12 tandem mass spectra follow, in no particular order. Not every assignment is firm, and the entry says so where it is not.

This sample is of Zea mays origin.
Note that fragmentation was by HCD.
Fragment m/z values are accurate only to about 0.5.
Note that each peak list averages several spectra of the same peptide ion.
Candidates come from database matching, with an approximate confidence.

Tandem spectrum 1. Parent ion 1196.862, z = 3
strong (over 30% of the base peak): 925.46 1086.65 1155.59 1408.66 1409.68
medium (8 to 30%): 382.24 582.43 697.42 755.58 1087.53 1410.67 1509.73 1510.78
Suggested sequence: TAEGVYHAAWSPGGLGYSFQTPEAWNNDDEYR (confidence 0.60); alternatively something unlisted (confidence 0.40)
Peak identities: y11 1408.66; y11 iso1 1409.68; y7 925.46; b10 1086.65; b11-H2O 1155.59; y12 1509.73; y12 iso1 1510.78; y4 582.43; b10 iso1 1087.53; y12++ 755.58; y5 697.42

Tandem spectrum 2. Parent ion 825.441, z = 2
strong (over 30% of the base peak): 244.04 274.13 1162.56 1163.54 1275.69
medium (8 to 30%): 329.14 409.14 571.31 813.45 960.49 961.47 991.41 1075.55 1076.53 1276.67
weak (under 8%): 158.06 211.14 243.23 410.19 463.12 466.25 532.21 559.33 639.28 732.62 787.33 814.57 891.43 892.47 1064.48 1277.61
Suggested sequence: SSSLISDFIESIVPR (confidence 0.90)
Molecular formula: C73H120N18O25
Matched intensity: 76%
Residues the ladder does not order: S1-L4, I9-E10, S11-R15
Peak identities: y10 1162.56; y10 iso1 1163.54; b3-H2O 244.04; y11 1275.69; y11 iso1 1276.67; y8 960.49; y5 571.31; y9 1075.55; y7 813.45; y8 iso1 961.47; y9 iso1 1076.53; y7 iso1 814.57; y4-H2O 466.25

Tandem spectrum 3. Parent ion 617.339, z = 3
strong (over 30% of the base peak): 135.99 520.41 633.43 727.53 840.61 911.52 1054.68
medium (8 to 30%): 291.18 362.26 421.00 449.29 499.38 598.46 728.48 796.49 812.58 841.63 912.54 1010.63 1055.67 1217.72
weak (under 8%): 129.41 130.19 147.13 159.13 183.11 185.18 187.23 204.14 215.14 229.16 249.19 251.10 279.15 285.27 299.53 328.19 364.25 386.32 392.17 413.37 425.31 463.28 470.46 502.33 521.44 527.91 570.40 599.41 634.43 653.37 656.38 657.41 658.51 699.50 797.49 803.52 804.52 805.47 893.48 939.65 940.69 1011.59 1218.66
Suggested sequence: RQTLVELVDYIASASGK (confidence 0.99)
Molecular formula: C81H136N22O27
Matched intensity: 87%
Residues the ladder does not order: R1-Q2
Peak identities: b6 727.53; b7 840.61; y9 911.52; y6 520.41; b9 1054.68; imm Y 135.99; y7 633.43; y5 449.29; b6 iso1 728.48; b5 598.46; y8 796.49; b4 499.38; y3 291.18; y9 iso1 912.54; b7 iso1 841.63; b9 iso1 1055.67; b10 1217.72; y4 362.26; y10 1010.63; a7 812.58; b7++ 421.00; y2 204.14; b8 939.65; y6 iso1 521.44; a6 699.50; b5 iso1 599.41; y7 iso1 634.43; y8 iso1 797.49; a5 570.40; b6++ 364.25; y6-H2O 502.33; y9-H2O 893.48; b10 iso1 1218.66; b3 386.32; y2-NH3 187.23; y1 147.13; b8++ 470.46; b9++ 527.91; b2 285.27; y10 iso1 1011.59; b8 iso1 940.69

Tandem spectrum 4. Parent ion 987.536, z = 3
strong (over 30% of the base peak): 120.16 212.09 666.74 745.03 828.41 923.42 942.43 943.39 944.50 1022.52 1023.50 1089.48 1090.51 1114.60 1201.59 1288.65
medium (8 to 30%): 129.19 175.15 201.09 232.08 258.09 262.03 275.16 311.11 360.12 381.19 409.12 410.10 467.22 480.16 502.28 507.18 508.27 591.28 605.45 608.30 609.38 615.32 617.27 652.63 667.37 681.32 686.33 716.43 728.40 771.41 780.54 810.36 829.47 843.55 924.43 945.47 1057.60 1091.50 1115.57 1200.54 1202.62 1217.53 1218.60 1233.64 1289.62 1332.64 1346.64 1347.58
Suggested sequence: SVDELHEIVPNVVGAISSGITDLINLGAK (confidence 0.99)
Molecular formula: C130H218N34O44
Matched intensity: 54%
Residues the ladder does not order: S1-H6, P10-N11, N25-L26, G27-K29
Peak identities: b9 1022.52; y9 944.50; y11 1114.60; y13 1288.65; b12++ 666.74; b14++ 745.03; b9 iso1 1023.50; b8 923.42; b16-H2O++ or b16-NH3++ 828.41; y12 1201.59; y5 502.28; b15++ 780.54; b7 810.36; b11++ 617.27; y13 iso1 1289.62; b11 1233.64; y10 1057.60; y2-NH3 201.09; y9 iso1 945.47; y3 275.16; y6 615.32; y11 iso1 1115.57; y7 728.40; y12 iso1 1202.62; b13++ 716.43; b6 681.32; b8 iso1 924.43; b15-H2O++ 771.41; y3-NH3 258.09; b12 1332.64; y8 843.55

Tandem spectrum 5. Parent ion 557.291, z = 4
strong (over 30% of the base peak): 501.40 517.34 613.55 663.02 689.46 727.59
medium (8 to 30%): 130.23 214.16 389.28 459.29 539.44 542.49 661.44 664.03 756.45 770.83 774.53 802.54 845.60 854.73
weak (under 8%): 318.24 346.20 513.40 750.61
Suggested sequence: RGSASVMLATHNVESGQLAAAR (confidence 0.90)
Molecular formula: C91H156N32O31S
Matched intensity: 79%
Residues the ladder does not order: R1-G2, S3-S5, V6-M7, A9-N12, G16-Q17, L18-R22
Peak identities: b12++ 613.55; y5 501.40; b13++ 663.02; b14++ 727.59; b7 689.46; b5 459.29; a9 845.60; b15++ 770.83; b17-H2O++ 854.73; b8 802.54; y8-NH3 756.45; a7 or b20+++ 661.44; a8 774.53; b2 214.16; y15+++ 513.40

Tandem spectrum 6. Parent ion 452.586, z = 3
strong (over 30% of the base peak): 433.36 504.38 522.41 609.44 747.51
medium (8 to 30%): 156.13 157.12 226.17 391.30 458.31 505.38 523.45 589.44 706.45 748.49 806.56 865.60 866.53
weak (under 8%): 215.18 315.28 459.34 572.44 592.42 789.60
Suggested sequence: RIYVTNSLFSR (confidence 0.90)
Molecular formula: C61H98N18O17
Matched intensity: 76%
Residues the ladder does not order: R1-Y3, V4-N6, L8-R11
Peak identities: b3 433.36; y4-H2O or a4 504.38; y5 609.44; y4 522.41; b6 747.51; y7-H2O or a7 806.56; y1-H2O 157.12; b6 iso1 748.49; y6-NH3 706.45; y3-H2O 391.30; y4 iso1 523.45; y5-NH3 592.42

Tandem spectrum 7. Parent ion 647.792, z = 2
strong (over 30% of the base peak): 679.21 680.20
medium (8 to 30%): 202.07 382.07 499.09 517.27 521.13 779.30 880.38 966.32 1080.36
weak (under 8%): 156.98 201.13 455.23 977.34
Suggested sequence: VDNSTVASDSDGK (confidence 0.90)
Molecular formula: C50H83N15O25
Matched intensity: 73%
Residues the ladder does not order: V1-D2, S4-T5, A7-S8, D9-K13
Peak identities: y7 679.21; y7 iso1 680.20; y10 966.32; y5 521.13; b5-H2O 499.09; y11 1080.36; b5 517.27

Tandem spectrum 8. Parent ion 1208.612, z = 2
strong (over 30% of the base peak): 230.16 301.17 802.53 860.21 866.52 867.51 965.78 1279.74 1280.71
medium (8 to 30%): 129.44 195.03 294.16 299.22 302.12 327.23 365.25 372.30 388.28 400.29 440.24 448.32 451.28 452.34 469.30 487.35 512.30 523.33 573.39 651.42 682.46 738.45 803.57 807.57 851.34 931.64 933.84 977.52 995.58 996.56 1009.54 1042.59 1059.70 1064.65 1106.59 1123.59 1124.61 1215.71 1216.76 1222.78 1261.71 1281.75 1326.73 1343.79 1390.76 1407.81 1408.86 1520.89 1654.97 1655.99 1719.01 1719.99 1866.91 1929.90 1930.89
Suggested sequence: TQAVSPNPTLQGVQEPSGIM(+15.99)AFK (confidence 0.99)
Molecular formula: C105H170N28O35S
Matched intensity: 69%
Residues the ladder does not order: T1-Q2, P6-N7, P8-T9, P16-S17, G18-I19, F22-K23
Peak identities: y8 866.52; b3 301.17; b2 230.16; y12 1279.74; y15-H2O++ 802.53; y16++ 860.21; y12 iso1 1280.71; y8 iso1 867.51; y18++ 965.78; y9 995.58; y13-NH3 1390.76; y16 1719.01; y10 1123.59; y4 512.30; y16 iso1 1719.99; b5 487.35; y13 1407.81; y10-NH3 1106.59; b4 400.29; b10 1009.54; y10 iso1 1124.61; b5-H2O 469.30; y13 iso1 1408.86; y18 1929.90; y18 iso1 1930.89; y3 365.25; a4 372.30; y9-H2O 977.52; y6 682.46; y14 1520.89; y9 iso1 996.56; y2 294.16; y11 1222.78; y12-H2O 1261.71

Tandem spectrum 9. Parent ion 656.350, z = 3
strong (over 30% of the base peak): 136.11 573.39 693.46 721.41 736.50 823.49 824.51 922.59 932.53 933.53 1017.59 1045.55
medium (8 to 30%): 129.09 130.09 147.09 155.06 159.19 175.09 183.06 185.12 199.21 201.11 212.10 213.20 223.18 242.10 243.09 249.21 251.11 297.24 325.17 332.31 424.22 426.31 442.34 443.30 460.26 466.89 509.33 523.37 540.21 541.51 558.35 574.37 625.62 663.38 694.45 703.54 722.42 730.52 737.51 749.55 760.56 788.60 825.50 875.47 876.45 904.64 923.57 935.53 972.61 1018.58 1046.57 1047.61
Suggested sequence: RLNSSYPGGLVSYIQNAK (confidence 0.99)
Molecular formula: C87H139N25O27
Matched intensity: 62%
Residues the ladder does not order: R1-S5, P7-G9, N16-A17
Peak identities: y7 823.49; b9 932.53; b6 721.41; b10 1045.55; imm Y 136.11; b9 iso1 933.53; y8 922.59; y5 573.39; y7 iso1 824.51; y6 736.50; a6 693.46; y3 332.31; y4 460.26; b10 iso1 1046.57; b6 iso1 722.42; b8 or b16++ 875.47; b5 558.35; y4-NH3 or a4 443.30; a1 or y1-H2O 129.09; b9++ 466.89; b10++ 523.37; y1 147.09; y6 iso1 737.51; y5 iso1 574.37; y8 iso1 923.57

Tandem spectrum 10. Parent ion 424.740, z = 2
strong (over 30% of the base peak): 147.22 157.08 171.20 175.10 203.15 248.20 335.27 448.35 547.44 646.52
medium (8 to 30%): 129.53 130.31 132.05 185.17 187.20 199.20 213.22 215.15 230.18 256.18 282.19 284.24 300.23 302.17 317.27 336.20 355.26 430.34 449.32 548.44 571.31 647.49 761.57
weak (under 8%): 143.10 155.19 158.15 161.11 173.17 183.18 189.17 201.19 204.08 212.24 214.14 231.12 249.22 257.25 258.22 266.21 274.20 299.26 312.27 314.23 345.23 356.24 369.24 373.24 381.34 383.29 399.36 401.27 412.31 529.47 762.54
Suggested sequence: SDVVISTK (confidence 0.99)
Molecular formula: C36H65N9O14
Matched intensity: 63%
Residues the ladder does not order: none
Peak identities: y3 335.27; y5 547.44; y4 448.35; b2 203.15; a2 175.10; y6 646.52; y2 248.20; y1 147.22; b3 302.17; b2-H2O 185.17; y5 iso1 548.44; y2-H2O 230.18; y4 iso1 449.32; b3-H2O 284.24; y6 iso1 647.49; y7 761.57; y3-H2O 317.27; y4-H2O 430.34; b4-H2O 383.29; y5-H2O 529.47; a3 274.20; b4 401.27; y7++ 381.34; y7 iso1 762.54; a4 373.24

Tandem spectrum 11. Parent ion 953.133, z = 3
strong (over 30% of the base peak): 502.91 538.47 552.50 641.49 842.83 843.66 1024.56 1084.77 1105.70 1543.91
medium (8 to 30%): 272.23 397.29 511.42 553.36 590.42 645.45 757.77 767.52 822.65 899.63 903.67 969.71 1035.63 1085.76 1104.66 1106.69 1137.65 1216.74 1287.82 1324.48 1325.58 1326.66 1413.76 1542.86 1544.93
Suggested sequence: SAILEHHSEVLASASSTLFGDDLSDQK (confidence 0.90)
Molecular formula: C122H193N33O46
Matched intensity: 35%
Residues the ladder does not order: S1-I3, L4-H7, S8-E9, S13-T17, F19-D22, L23-K27
Peak identities: b10++ 552.50; y9 1024.56; b9++ 502.91; y10 1137.65; y5 590.42; b11 1216.74; b3 272.23; b12 1287.82; y20++ 1035.63

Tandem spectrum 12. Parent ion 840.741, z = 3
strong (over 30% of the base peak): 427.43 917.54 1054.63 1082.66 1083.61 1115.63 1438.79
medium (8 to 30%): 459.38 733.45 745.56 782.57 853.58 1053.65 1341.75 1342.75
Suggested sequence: RTNPGNAAAASAPPEPTPSVN(+0.98)GEASR (confidence 0.90)
Molecular formula: C103H166N34O40
Matched intensity: 96%
Residues the ladder does not order: R1-A8, A10-A12, P14-E15, P16-T17, P18-S19, V20-R26
Peak identities: b12 1082.66; a12 1054.63; b12 iso1 1083.61; y11 1115.63; y9 917.54; b9++ 427.43; y14 1438.79; y9++ 459.38; y13 1341.75; y13 iso1 1342.75; b8 782.57; b9 853.58; y7 733.45